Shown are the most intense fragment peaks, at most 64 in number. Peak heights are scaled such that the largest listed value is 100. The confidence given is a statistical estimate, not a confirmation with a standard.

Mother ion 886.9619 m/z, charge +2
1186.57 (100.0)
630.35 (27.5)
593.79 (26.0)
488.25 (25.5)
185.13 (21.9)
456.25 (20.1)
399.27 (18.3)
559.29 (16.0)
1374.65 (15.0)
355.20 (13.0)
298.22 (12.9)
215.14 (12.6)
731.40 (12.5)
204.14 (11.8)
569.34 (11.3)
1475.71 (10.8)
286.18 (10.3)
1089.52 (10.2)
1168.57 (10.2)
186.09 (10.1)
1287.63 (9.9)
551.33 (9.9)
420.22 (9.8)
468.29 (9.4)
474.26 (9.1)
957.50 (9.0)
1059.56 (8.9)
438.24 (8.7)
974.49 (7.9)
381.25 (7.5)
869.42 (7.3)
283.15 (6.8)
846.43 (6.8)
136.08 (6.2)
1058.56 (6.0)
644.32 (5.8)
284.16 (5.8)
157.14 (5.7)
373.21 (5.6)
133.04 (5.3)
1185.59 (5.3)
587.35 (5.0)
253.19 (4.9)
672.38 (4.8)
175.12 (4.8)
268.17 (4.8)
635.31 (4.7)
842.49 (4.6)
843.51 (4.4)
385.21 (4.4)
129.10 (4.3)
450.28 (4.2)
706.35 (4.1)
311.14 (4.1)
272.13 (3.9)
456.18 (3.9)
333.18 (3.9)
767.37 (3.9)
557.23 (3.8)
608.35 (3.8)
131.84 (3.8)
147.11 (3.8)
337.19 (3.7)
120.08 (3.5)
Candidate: LAITSTPN(deam)QDTPLSEGK
Conf.: almost certain, 98%
Not ruled out: none in contention
Error: +14.2 ppm
Matched intensity: 64%
Backbone bonds with an ion: 14 of 16
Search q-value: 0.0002
Observed mass: 1771.909 Da
Stretches of unproven order: L1-A2, P12-L13
Peaks accounted for: {"y11": 1186.57, "y6": 630.35, "y11^2": 593.79, "b2": 185.13, "b4": 399.27, "y13": 1374.65, "b3": 298.22, "internal IT": 215.14, "y7": 731.40, "y2": 204.14, "b6-H2O": 569.34, "y14": 1475.71, "internal AIT": 286.18, "y10": 1089.52, "y11-H2O": 1168.57, "y12": 1287.63, "y4": 420.22, "b5-H2O": 468.29, "y9": 974.49, "b4-H2O": 381.25, "y8": 846.43, "y12^2": 644.32, "a2": 157.14, "internal AITS": 373.21, "b6": 587.35, "internal AIT-H2O": 268.17, "y12-H2O^2": 635.31, "y1-H2O": 129.10, "internal PN(deam)QD": 456.18, "y3": 333.18, "internal PN(deam)QDT": 557.23, "y1": 147.11}

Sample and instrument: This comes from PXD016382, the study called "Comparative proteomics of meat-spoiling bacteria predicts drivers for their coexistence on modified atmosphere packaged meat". Recorded for this sample: material: bacterial cells; medium: meat simulation medium; time: exponential growth phase. Protease used: trypsin. Acquisition details: instrument Q Exactive HF-X, fragmentation HCD.